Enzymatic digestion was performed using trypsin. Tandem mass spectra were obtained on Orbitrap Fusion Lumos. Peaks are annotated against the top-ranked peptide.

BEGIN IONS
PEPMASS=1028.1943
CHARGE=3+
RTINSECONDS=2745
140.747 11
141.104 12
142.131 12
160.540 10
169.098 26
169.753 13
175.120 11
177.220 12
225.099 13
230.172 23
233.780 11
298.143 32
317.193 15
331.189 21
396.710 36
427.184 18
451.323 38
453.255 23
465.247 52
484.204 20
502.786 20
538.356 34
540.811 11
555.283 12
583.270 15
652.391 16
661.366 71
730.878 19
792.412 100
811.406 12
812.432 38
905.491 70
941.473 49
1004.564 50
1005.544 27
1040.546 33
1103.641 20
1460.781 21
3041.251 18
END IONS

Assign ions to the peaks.
141.104: internal-AP-CO, 169.098: internal-AP, 298.143: internal-PAE, 427.184: internal-PAEE, 451.323: y1, 465.247: b1, 484.204: internal-PAEEG, 538.356: y2, 652.391: y3, 661.366: b3, 792.412: b4, 812.432: y4, 905.491: b5, 941.473: y5, 1004.564: b6, 1040.546: y6, 1103.641: b7, 1460.781: b11

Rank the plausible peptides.
(tmtpro)-C(cam)PVMLVVGDNAPAEEGVVEC(cam)NSK(tmtpro)
Estimated probability: 0.99

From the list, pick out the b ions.
b1, b3, b4, b5, b6, b7 and b11.